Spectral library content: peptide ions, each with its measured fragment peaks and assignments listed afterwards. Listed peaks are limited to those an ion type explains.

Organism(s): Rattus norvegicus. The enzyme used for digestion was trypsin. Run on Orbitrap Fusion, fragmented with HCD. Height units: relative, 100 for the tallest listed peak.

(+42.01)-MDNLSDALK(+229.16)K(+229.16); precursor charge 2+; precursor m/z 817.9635
(146.063,17.9) a1
(174.058,18.6) b1
(230.170,100.0) tag ion
(289.085,18.2) b2
(376.276,41.4) y1
(403.128,18.2) b3
(516.212,13.1) b4
(560.360,9.6) y6^2
(616.902,7.5) y7^2
(673.925,10.1) y8^2
(733.533,15.8) y2
(917.655,11.8) y4
(1032.680,9.6) y5
(1119.712,22.0) y6
Confidence in the match: 99%

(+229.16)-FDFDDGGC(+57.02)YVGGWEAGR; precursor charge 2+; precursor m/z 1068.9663
(120.081,11.7) Imm-F
(136.076,30.7) Imm-Y
(158.092,20.3) y1-17
(159.092,31.2) Imm-W
(175.119,35.7) y1
(215.114,7.4) y2-17
(230.170,100.0) tag ion
(232.140,12.5) y2
(244.108,10.1) internal GW
(258.108,6.9) internal EAG
(263.103,6.8) internal DF
(275.081,9.3) internal GGC(+57.02)
(286.151,10.7) y3-17
(301.129,8.6) internal GGW
(303.178,32.9) y3
(316.130,7.2) internal WE
(349.244,20.7) a1
(373.151,5.1) internal GWE
(377.240,14.8) b1
(430.173,8.5) internal GGWE
(432.220,8.2) y4
(492.266,65.9) b2
(618.301,5.6) y5
(639.337,9.4) b3
(675.320,7.3) y6
(732.342,9.3) y7
(754.362,25.8) b4
(831.411,4.7) y8
(869.389,28.8) b5
(926.412,6.2) b6
(983.429,15.2) b7
(994.477,6.5) y9
(1115.469,13.7) a8
(1143.463,24.2) b8
(1211.532,7.0) y11
(1268.548,36.7) y12
(1278.528,14.4) a9
(1306.526,13.4) b9
(1383.577,14.8) y13
Confidence in the match: 99%